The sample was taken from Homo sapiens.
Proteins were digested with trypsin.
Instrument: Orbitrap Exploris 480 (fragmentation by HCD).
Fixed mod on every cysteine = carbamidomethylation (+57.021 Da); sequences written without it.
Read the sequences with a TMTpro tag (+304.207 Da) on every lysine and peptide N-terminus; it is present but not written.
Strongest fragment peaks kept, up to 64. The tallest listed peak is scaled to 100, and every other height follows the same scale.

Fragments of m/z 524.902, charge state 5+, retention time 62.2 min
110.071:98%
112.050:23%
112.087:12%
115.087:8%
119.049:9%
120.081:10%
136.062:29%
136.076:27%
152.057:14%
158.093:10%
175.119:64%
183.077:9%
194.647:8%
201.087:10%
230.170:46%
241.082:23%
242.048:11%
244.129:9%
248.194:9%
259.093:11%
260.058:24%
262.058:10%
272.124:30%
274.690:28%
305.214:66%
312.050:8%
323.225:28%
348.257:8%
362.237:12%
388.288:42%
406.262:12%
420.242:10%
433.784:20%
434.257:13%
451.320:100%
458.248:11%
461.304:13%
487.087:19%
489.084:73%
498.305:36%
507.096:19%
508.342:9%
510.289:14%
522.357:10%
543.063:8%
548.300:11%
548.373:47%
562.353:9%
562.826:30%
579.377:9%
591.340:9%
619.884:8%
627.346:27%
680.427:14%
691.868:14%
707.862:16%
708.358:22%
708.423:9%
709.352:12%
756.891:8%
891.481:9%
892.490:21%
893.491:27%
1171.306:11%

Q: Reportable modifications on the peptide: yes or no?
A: No reportable modification.

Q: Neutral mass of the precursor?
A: The m/z less the proton mass (1.00728), all multiplied by 5, is 2619.474 Da.

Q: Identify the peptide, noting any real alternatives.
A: EKEEEEEEKPK
Estimated confidence: 99%

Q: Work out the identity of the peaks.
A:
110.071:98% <none>
112.050:23% <none>
112.087:12% <none>
115.087:8% <none>
119.049:9% <none>
120.081:10% <none>
136.062:29% <none>
136.076:27% <none>
152.057:14% <none>
158.093:10% <none>
175.119:64% <none>
183.077:9% <none>
194.647:8% <none>
201.087:10% <none>
230.170:46% <none>
241.082:23% <none>
242.048:11% <none>
244.129:9% <none>
248.194:9% <none>
259.093:11% <none>
260.058:24% <none>
262.058:10% <none>
272.124:30% <none>
274.690:28% <y2²⁺>
305.214:66% <tag ion>
312.050:8% <none>
323.225:28% <none>
348.257:8% <none>
362.237:12% <none>
388.288:42% <none>
406.262:12% <a1>
420.242:10% <none>
433.784:20% <b2²⁺>
434.257:13% <b1>
451.320:100% <y1>
458.248:11% <none>
461.304:13% <none>
487.087:19% <none>
489.084:73% <none>
498.305:36% <b3²⁺>
507.096:19% <none>
508.342:9% <none>
510.289:14% <none>
522.357:10% <none>
543.063:8% <none>
548.300:11% <none>
548.373:47% <y2>
562.353:9% <none>
562.826:30% <b4²⁺>
579.377:9% <none>
591.340:9% <none>
619.884:8% <y5²⁺>
627.346:27% <b5²⁺>
680.427:14% <none>
691.868:14% <b6²⁺>
707.862:16% <none>
708.358:22% <none>
708.423:9% <none>
709.352:12% <none>
756.891:8% <none>
891.481:9% <none>
892.490:21% <none>
893.491:27% <none>
1171.306:11% <none>

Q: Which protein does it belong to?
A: Caldesmon (CALD1, Q05682), residues 189 to 199.

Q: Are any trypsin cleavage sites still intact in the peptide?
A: 1 skipped, after K2.

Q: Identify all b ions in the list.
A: b1, b2, b3, b4, b5 and b6.

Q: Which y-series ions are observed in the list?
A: y1, y2 and y5.